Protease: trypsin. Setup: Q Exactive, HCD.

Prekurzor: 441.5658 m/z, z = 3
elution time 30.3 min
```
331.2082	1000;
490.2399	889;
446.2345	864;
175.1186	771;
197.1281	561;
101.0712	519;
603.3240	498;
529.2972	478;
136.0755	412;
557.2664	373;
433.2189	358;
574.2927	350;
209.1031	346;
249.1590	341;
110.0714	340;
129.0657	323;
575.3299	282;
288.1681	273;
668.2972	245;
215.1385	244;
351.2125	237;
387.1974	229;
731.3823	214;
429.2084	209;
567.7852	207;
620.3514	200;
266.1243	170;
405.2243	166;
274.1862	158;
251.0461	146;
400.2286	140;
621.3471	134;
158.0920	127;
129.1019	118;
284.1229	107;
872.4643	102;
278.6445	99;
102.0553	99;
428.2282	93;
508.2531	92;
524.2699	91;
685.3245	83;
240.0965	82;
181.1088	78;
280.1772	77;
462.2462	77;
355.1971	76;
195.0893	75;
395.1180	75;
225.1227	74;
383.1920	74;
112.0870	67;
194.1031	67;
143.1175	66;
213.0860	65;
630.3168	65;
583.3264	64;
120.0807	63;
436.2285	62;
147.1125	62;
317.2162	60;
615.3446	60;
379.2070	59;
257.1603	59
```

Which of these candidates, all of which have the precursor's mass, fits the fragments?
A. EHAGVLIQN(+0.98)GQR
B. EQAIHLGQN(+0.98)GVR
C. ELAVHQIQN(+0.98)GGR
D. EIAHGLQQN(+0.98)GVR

Answer: D
How many b and y ions does each candidate match? 1 for A, 5 for B, 2 for C and 7 for D.

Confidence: 0.99
Peak identities: {"175.12": "y1", "274.19": "y2", "331.21": "y3", "446.23": "y4", "574.29": "y5", "872.46": "y8", "508.25": "b5", "158.09": "y1-NH3", "257.16": "y2-NH3", "429.21": "y4-NH3", "557.27": "y5-NH3", "685.32": "y6-NH3", "225.12": "b2-H2O", "433.22": "b4-H2O", "490.24": "b5-H2O", "603.32": "b6-H2O", "731.38": "b7-H2O", "102.06": "a1", "215.14": "a2", "181.11": "internal AH-CO", "195.09": "internal HG", "209.10": "internal AH", "266.12": "internal AHG", "379.21": "internal IAHG", "436.23": "internal HGLQ", "101.07": "immonium Q", "110.07": "immonium H", "112.09": "immonium R-NH3"}